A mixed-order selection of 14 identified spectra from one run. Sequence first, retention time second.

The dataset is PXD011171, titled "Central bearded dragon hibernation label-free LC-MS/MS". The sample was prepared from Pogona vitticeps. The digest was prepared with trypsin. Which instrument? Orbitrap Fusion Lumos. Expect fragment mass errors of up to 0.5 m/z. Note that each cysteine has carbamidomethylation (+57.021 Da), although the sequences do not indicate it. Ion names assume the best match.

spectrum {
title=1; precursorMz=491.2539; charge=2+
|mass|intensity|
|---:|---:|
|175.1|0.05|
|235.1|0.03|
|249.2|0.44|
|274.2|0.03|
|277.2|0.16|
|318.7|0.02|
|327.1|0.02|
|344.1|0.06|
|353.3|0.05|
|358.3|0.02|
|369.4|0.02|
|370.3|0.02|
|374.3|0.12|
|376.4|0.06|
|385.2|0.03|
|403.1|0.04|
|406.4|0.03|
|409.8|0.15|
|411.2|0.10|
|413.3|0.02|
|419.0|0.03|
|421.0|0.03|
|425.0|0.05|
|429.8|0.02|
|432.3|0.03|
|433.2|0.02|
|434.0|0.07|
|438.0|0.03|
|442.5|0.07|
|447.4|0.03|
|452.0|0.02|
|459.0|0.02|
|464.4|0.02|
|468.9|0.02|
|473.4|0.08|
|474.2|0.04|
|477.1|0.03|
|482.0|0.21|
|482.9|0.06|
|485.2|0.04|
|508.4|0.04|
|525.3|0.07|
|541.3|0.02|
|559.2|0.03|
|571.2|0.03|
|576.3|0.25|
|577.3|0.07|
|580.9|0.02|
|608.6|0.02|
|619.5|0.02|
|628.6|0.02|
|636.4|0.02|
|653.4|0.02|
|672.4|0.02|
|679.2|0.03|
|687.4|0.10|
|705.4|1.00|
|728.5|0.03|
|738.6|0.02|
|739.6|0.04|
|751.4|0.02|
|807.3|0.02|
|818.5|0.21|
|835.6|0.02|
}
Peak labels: y1 (175.1) | a2 (249.2) | b2 (277.2) | b3 (374.3) | y8²⁺ (409.8) | parent-H2O²⁺ (482.0) | b6 (619.5) | y7-H2O (687.4) | y7 (705.4) | b8 (807.3) | y8 (818.5)
Likeliest peptide: YLPSSATSR
Reliability: very high, 98%
Retention time: 29.3 min

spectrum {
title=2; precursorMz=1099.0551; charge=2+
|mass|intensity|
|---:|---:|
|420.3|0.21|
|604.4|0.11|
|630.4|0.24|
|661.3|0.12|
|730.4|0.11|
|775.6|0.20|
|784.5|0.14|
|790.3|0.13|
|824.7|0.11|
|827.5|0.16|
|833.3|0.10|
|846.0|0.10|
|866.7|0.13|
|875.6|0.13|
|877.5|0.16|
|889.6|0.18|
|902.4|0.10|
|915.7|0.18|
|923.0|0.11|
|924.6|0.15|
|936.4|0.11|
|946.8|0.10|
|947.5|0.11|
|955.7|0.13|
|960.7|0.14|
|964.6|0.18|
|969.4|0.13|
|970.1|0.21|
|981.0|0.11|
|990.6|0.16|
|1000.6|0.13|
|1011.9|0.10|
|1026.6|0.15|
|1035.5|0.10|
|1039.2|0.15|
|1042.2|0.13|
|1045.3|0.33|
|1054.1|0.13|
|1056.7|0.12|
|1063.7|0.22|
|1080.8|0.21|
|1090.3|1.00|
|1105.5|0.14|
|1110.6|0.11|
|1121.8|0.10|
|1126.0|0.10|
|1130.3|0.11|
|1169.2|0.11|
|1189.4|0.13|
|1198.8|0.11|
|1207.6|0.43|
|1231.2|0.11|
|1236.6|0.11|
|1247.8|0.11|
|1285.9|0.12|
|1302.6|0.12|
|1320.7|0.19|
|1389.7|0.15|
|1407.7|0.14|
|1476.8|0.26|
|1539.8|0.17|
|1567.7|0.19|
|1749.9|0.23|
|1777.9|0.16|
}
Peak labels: y3 (420.3) | b10²⁺ (604.4) | y5 (630.4) | b13²⁺ (784.5) | y6 (790.3) | b7 (827.5) | y7 (877.5) | b15²⁺ (889.6) | b8-NH3 (947.5) | b8 (964.6) | y8 (990.6) | parent-H2O²⁺ (1090.3) | y9 (1105.5) | b10 (1207.6) | b11 (1320.7) | b12-H2O (1389.7) | b12 (1407.7) | a13 (1539.8) | b13 (1567.7) | b15 (1777.9)
Likeliest peptide: QRLIQGMHQDLSCPICLK
Reliability: very high, 99%
Retention time: 50.7 min

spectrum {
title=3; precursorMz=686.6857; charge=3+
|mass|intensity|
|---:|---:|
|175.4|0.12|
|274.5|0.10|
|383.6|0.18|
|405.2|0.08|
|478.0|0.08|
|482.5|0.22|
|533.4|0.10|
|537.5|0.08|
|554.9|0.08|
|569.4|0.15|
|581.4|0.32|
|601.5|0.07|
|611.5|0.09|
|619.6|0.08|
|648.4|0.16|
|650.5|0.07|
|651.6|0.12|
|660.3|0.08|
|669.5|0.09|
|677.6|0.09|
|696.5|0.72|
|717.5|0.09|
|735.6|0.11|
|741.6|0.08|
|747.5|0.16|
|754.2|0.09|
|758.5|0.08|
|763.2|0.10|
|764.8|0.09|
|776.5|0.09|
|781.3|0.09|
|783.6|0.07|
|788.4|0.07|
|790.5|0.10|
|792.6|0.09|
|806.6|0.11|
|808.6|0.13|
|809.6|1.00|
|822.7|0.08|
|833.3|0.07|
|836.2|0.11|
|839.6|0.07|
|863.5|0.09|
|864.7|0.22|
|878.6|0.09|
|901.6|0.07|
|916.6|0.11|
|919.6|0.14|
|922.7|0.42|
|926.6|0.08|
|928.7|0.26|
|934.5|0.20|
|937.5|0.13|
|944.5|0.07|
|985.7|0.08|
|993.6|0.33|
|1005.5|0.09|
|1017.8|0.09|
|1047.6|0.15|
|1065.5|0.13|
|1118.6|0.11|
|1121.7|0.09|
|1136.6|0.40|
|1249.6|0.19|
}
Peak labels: y1 (175.4) | y4 (482.5) | b10²⁺ (533.4) | y5 (581.4) | y17³⁺ (619.6) | y6 (696.5) | b8-H2O (790.5) | y7-NH3 (792.6) | b8 (808.6) | y7 (809.6) | y15²⁺ (836.2) | y16²⁺ (864.7) | y8 (922.7) | y17²⁺ (928.7) | b9 (937.5) | y9 (993.6) | b10 (1065.5) | b11-H2O (1118.6) | y10 (1121.7) | b11 (1136.6) | b12 (1249.6)
Likeliest peptide: AMKGFGTDEQAIIDVVAHR
Reliability: very high, 99%
Retention time: 61.0 min

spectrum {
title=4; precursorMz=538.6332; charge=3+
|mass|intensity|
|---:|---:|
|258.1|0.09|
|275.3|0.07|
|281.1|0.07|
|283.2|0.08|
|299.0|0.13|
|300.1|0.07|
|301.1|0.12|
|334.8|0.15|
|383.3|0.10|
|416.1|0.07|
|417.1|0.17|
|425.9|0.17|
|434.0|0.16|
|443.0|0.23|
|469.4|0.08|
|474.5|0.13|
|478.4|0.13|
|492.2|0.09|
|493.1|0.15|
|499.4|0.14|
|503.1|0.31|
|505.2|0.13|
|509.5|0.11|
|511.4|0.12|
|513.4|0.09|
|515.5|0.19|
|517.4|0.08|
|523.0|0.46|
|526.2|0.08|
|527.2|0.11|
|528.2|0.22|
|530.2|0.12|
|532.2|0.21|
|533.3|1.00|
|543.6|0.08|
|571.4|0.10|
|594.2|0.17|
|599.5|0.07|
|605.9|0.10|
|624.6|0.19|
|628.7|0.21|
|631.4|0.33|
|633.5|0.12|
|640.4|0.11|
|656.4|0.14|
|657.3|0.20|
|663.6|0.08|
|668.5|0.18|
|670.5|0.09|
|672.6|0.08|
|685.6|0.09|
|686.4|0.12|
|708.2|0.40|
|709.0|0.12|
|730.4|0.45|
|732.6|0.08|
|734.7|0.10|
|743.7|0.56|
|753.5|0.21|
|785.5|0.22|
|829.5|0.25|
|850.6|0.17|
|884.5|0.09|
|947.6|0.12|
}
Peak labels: y2 (275.3) | b8²⁺ (443.0) | b5 (528.2) | y4 (532.2) | y10-H2O²⁺ (599.5) | b11²⁺ (605.9) | y5 (631.4) | b6-NH3 (640.4) | b6 (657.3) | b12²⁺ (670.5) | y11²⁺ (672.6) | y12²⁺ (708.2) | y6 (730.4) | y13²⁺ (743.7) | b7 (785.5) | y7 (829.5) | b8 (884.5)
Likeliest peptide: KAAQEEKVVVQEQK
Reliability: very high, 99%
Retention time: 31.0 min

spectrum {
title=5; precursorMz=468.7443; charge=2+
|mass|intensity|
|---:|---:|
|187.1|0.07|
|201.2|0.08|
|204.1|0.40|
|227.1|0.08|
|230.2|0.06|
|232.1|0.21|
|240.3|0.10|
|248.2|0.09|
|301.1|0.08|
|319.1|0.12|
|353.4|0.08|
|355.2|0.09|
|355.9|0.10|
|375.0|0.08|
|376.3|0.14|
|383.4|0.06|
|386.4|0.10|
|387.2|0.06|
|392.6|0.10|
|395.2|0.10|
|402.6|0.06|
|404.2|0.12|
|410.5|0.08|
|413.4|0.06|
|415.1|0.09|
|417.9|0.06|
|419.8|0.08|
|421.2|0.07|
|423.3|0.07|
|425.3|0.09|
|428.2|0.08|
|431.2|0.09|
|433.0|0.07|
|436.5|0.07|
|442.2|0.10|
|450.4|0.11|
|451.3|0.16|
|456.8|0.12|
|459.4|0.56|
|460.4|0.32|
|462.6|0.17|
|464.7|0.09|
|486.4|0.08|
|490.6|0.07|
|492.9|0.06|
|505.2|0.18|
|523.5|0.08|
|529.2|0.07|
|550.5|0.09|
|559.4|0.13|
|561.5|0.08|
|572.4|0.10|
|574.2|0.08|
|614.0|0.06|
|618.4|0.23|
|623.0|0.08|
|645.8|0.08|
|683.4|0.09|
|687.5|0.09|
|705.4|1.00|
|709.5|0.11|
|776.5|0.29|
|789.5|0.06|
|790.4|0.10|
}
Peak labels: a2 (204.1) | y2-H2O (230.2) | b2 (232.1) | y2 (248.2) | b3-H2O (301.1) | b3 (319.1) | y6²⁺ (353.4) | y3 (376.3) | parent-H2O²⁺ (459.4) | y4 (505.2) | y5 (618.4) | y6-H2O (687.5) | y6 (705.4) | y7 (776.5) | b7 (790.4)
Likeliest peptide: CASLEKTK
Reliability: very high, 99%
Retention time: 26.4 min

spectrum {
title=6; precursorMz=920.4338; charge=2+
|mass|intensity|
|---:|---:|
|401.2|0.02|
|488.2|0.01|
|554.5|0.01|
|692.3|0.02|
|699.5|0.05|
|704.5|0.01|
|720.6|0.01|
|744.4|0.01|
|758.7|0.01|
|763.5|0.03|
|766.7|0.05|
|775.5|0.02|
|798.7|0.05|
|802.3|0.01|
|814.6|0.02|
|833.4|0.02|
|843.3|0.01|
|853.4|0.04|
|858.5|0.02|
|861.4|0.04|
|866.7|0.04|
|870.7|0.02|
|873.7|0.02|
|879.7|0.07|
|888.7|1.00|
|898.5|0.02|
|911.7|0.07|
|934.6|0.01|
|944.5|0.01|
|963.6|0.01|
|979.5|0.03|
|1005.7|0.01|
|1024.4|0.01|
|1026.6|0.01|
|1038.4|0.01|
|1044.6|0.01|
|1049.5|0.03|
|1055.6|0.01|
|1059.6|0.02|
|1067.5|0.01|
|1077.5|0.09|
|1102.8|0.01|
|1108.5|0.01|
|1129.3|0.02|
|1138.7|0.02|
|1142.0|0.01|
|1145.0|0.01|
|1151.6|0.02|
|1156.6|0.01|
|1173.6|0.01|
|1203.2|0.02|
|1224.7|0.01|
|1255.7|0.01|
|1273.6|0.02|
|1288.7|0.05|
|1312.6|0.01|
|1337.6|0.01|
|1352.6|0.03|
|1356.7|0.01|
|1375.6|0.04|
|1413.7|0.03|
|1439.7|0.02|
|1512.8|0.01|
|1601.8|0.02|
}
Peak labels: b3 (401.2) | y6 (763.5) | y13²⁺ (798.7) | y8 (979.5) | a9 (1049.5) | b9 (1077.5) | y11 (1352.6) | y12 (1439.7)
Likeliest peptide: [+42.0106]-SDRSPFETDM[+15.9949]LTLNR
Reliability: very high, 99%
Retention time: 54.9 min

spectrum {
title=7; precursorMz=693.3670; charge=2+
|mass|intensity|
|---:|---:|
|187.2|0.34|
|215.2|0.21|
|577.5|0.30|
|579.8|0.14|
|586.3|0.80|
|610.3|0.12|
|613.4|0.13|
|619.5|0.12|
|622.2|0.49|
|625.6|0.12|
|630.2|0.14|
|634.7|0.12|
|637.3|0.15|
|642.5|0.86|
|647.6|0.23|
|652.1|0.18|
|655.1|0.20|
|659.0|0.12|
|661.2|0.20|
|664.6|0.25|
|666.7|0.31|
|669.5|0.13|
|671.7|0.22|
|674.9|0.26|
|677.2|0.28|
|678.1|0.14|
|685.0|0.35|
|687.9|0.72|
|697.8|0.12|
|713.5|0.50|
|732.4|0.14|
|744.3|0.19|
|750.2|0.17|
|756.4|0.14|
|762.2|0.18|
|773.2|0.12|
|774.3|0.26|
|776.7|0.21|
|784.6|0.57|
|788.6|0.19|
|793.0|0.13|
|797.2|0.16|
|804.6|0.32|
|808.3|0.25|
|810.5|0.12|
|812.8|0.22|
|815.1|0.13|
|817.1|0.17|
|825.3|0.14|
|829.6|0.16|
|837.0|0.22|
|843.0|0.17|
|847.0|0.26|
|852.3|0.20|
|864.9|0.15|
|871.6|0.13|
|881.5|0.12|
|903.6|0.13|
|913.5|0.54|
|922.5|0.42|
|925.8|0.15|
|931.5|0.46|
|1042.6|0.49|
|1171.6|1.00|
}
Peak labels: a2 (187.2) | b2 (215.2) | y10²⁺ (586.3) | y5 (642.5) | y6 (713.5) | b7 (744.3) | y7 (784.6) | y8 (913.5) | y9 (1042.6) | y10 (1171.6)
Likeliest peptide: TIEEEAAPEIKR
Reliability: very high, 99%
Retention time: 39.5 min

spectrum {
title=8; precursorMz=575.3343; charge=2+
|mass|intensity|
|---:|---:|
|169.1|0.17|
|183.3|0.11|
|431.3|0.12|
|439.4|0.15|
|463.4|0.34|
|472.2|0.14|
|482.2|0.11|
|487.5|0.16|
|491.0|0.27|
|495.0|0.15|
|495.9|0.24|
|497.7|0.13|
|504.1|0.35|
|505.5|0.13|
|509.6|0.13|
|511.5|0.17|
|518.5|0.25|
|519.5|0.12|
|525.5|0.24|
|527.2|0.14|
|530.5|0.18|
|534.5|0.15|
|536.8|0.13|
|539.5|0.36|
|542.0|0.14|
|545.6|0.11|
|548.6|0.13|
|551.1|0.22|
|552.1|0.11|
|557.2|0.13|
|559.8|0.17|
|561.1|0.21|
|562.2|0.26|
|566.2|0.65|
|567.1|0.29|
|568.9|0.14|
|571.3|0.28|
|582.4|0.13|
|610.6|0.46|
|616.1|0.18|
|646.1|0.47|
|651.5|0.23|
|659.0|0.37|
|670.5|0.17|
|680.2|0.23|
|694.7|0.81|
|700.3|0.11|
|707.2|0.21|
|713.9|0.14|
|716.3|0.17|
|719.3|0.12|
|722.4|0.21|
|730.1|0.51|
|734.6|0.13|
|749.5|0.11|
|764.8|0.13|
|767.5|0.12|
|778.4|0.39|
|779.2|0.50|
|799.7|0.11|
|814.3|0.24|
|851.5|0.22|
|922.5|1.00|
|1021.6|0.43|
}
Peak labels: y5 (504.1) | y10²⁺ (511.5) | parent-H2O²⁺ (566.2) | y6 (651.5) | b7-NH3 (700.3) | y7 (722.4) | y8 (851.5) | y9 (922.5) | y10 (1021.6)
Likeliest peptide: KVAEAFAKTGK
Reliability: very high, 99%
Retention time: 31.2 min

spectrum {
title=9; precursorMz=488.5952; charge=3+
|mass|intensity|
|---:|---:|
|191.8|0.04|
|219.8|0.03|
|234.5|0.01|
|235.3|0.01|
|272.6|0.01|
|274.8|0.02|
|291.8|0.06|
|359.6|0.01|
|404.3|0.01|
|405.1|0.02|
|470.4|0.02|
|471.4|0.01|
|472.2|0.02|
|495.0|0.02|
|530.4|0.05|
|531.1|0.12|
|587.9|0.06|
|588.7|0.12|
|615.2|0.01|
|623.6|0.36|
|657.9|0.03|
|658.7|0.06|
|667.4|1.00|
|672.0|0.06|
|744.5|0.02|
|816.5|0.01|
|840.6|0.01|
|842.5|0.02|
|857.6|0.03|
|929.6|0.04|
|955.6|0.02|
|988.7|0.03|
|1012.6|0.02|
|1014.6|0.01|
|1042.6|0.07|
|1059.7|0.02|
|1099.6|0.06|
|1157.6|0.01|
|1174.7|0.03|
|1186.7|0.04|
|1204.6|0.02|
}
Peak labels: y4 (404.3) | b4 (405.1) | y10²⁺ (530.4) | b10²⁺ (531.1) | y12²⁺ (623.6) | y13-H2O²⁺ (657.9) | y7 (744.5) | y8 (857.6) | y9 (988.7) | y10 (1059.7) | y11 (1174.7)
Likeliest peptide: MSADAMLRALLGSK
Reliability: very high, 99%
Retention time: 70.5 min

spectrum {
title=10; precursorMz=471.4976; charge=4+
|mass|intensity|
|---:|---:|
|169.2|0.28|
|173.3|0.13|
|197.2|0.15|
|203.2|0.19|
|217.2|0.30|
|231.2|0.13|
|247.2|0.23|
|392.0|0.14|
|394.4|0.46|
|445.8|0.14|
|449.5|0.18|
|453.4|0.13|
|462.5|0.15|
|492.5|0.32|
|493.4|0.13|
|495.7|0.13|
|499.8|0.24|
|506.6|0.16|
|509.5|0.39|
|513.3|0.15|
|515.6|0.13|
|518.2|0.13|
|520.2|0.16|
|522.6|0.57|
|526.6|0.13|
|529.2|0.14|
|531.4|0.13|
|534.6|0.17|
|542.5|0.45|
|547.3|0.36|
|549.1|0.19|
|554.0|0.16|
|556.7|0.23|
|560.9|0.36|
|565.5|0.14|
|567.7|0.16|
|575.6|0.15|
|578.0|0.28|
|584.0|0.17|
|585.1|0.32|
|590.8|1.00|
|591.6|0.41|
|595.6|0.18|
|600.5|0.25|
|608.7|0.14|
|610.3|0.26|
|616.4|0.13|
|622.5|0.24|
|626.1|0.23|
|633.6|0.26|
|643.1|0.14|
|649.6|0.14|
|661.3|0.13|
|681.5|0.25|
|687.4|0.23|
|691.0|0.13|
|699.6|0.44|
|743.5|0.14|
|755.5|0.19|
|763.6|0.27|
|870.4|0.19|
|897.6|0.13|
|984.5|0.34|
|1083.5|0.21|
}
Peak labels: a2 (217.2) | y7²⁺ or b7-H2O²⁺ (392.0) | y8²⁺ (449.5) | y14³⁺ (509.5) | y10²⁺ (542.5) | y15³⁺ (547.3) | y11²⁺ (578.0) | y16³⁺ (590.8) | b5 (600.5) | y5 (610.3) | y6 (681.5) | y13²⁺ (699.6) | b14²⁺ (755.5) | y14²⁺ (763.6) | y8 (897.6) | y10 (1083.5)
Likeliest peptide: IMLKNEAGEDTAHVNIK
Reliability: very high, 99%
Retention time: 41.3 min

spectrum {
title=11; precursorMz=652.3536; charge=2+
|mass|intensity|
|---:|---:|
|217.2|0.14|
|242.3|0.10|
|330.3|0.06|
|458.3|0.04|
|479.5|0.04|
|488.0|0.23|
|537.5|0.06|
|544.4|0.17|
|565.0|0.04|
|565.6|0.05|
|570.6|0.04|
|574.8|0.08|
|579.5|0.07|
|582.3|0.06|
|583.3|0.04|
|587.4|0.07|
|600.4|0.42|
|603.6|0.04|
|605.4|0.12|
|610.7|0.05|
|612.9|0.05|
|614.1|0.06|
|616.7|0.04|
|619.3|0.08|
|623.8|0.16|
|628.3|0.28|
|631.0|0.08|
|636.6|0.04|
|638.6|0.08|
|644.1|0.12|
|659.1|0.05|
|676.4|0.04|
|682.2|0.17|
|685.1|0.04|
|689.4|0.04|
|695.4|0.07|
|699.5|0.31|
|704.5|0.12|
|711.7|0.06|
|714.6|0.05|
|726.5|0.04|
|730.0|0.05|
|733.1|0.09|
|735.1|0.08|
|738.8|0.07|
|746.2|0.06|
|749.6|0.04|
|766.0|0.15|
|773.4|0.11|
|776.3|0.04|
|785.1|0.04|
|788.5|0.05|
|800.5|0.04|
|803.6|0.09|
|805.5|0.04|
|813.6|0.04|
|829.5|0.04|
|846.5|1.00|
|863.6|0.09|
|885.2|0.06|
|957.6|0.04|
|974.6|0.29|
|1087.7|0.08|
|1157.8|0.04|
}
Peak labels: b2 (217.2) | b3 (330.3) | b4 (458.3) | y8²⁺ (488.0) | y9²⁺ (544.4) | y5-H2O (582.3) | b5-H2O (587.4) | y5 (600.4) | b5 (605.4) | a6 (676.4) | y6 (699.5) | b6 (704.5) | y7-NH3 (829.5) | y7 (846.5) | y8 (974.6) | y9 (1087.7) | b10 (1157.8)
Likeliest peptide: SELKFVPRAEQ
Reliability: very high, 99%
Retention time: 43.3 min

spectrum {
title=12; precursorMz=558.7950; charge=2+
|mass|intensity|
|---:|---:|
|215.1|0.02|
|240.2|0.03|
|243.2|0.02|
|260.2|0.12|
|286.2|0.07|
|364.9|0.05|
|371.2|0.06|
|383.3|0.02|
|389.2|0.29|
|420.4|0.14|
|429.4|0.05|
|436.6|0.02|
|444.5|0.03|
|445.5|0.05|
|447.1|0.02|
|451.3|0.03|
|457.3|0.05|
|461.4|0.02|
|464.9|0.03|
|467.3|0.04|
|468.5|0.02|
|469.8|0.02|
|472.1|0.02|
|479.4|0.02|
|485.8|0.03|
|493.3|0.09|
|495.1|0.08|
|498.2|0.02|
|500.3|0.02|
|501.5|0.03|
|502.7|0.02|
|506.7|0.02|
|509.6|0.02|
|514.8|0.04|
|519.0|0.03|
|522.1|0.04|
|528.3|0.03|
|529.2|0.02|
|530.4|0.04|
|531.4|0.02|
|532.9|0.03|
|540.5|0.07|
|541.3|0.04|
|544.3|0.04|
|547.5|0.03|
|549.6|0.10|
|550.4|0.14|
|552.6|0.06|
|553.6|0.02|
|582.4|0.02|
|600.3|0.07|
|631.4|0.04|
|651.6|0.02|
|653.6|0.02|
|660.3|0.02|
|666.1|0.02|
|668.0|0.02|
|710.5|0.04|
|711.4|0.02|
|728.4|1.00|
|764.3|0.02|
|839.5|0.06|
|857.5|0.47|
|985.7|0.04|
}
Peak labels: b2-NH3 (243.2) | b2 (260.2) | y2-NH3 (286.2) | b3-H2O (371.2) | b3 (389.2) | y8-H2O²⁺ (420.4) | y4 (457.3) | y9²⁺ (493.3) | y5 (544.3) | parent-H2O²⁺ (549.6) | y6 (631.4) | b6 (660.3) | y7-H2O (710.5) | y7 (728.4) | y8-H2O (839.5) | y8 (857.5) | y9 (985.7)
Likeliest peptide: MKEPSSPGRK
Reliability: very high, 99%
Retention time: 27.0 min

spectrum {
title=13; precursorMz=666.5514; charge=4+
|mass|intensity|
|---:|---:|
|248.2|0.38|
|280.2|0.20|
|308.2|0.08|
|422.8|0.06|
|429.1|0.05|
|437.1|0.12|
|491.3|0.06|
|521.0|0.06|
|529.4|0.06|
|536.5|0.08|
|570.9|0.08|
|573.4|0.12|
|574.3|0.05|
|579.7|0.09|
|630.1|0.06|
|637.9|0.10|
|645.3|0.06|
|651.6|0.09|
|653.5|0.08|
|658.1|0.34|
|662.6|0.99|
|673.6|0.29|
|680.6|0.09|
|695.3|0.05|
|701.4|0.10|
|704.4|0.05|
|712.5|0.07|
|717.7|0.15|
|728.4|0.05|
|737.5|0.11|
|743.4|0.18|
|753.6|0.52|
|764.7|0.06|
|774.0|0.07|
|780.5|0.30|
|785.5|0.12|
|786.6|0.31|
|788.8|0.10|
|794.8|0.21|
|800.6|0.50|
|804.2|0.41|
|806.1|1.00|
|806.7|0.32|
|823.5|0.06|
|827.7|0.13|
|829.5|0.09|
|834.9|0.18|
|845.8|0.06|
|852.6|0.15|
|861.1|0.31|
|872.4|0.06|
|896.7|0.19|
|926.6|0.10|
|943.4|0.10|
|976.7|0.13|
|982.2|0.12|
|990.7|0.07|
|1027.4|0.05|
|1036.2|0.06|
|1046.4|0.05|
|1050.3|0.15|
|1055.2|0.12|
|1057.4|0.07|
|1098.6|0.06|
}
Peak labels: y2 (248.2) | a2 (280.2) | b2 (308.2) | b3 (437.1) | y5 (491.3) | b8²⁺ (529.4) | y14³⁺ (536.5) | y10²⁺ (573.4) | b9²⁺ (579.7) | y11²⁺ (637.9) | y17³⁺ (651.6) | y12²⁺ (673.6) | y7 (701.4) | b5 (712.5) | y13²⁺ (753.6) | y14²⁺ (804.2) | b20³⁺ (806.1) | y8 (829.5) | y15²⁺ (861.1) | b6 (872.4) | y16²⁺ (896.7) | b7 (943.4) | y17²⁺ (976.7) | b15²⁺ (982.2) | y18²⁺ (1050.3) | b8 (1057.4)
Likeliest peptide: CFEKFCANTCAECRKPIGADTK
Reliability: very high, 99%
Retention time: 40.4 min

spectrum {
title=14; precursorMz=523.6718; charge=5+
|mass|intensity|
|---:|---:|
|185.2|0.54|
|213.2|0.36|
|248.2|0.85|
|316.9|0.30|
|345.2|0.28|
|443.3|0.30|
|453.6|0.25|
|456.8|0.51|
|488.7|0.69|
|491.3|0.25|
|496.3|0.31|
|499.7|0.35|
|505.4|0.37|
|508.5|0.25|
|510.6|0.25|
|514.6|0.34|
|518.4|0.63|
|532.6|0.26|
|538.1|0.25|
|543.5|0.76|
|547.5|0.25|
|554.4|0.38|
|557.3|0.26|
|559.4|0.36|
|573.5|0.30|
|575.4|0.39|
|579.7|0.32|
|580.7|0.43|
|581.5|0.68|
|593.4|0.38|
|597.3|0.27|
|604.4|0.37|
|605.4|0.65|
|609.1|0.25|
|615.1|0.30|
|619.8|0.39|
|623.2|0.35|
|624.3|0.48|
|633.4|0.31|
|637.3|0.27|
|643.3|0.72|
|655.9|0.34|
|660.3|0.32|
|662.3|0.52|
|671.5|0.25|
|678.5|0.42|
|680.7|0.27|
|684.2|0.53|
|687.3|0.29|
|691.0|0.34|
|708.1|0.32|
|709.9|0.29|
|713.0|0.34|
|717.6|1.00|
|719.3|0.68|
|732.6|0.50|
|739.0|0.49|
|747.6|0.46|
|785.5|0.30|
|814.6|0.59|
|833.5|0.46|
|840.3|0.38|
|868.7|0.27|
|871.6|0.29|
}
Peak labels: a2 (185.2) | b2 (213.2) | y2 (248.2) | b6²⁺ (316.9) | y3-H2O or b7²⁺ (345.2) | y4 (491.3) | b5-H2O or b17³⁺ (557.3) | b5 (575.4) | y20³⁺ (680.7) | y12²⁺ (717.6) | y6 (719.3) | y14²⁺ (814.6) | y7 (833.5)
Likeliest peptide: VISCDGGGGALGHPKVYINLDKDTK
Reliability: very high, 99%
Retention time: 46.3 min